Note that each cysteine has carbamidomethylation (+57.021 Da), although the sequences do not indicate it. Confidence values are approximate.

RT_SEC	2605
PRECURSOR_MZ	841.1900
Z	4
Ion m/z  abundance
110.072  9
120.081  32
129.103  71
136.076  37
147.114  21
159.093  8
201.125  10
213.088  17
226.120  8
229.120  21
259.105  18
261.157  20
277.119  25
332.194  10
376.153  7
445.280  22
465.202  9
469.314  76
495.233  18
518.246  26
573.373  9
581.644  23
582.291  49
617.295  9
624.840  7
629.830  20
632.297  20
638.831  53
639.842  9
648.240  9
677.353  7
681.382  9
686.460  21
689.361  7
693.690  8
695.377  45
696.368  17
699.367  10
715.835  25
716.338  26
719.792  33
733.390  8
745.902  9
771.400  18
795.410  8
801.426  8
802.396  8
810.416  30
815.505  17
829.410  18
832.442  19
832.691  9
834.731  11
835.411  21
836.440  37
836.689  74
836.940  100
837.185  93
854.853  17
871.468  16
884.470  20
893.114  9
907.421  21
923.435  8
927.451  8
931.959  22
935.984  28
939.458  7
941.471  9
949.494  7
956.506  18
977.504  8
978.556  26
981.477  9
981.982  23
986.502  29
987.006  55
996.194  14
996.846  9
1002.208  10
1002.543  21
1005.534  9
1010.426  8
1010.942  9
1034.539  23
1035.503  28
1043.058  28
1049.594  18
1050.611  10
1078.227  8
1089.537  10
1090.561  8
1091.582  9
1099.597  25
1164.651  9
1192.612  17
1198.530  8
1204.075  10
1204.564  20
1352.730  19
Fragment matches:
imm. H 110.07
imm. F 120.08
y1-H2O 129.10
imm. Y 136.08
y1 147.11
b3 259.11
y2 261.16
EF internal 277.12
y3 332.19
y4 445.28
b5 495.23
b9++ 518.25
y5 573.37
b10++ 582.29
y11-NH3++ 624.84
b11-H2O++ 629.83
b6 632.30
b11++ 638.83
y6 686.46
b12++ 695.38
b18+++ 699.37
y19+++ 733.39
b13++ 745.90
b20+++ 771.40
b14-H2O++ 801.43
b14++ 810.42
y7 815.51
p-H2O++++ 836.44
p-NH3++++ 836.69
p-NH3++++ M+1 836.94
p-NH3++++ M+2 837.19
y15++ 871.47
b8 907.42
b16-H2O++ 931.96
y16++ 935.98
y17-H2O++ 977.50
y8 978.56
y17++ 986.50
y17++ M+1 987.01
y18-NH3++ 1034.54
y18++ 1043.06
y9 1049.59
b19-NH3++ 1090.56
y19++ 1099.60
y10 1164.65
y12 1352.73
Peptide: SGNVHHQFQKLLTEFNKSTDAYELKIANK as its M+1 isotope
How sure: very likely, 90%
Next best: none found
Mods: none | Formula: C150H234N42O46 | Share of listed intensity explained: 62% | Order taken from the database: S1-N3, V4-H5, Q7-F8, F15-K17

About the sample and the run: Sampled organism(s): Homo sapiens. The proteins were cleaved with trypsin. Note that fragmentation was by HCD.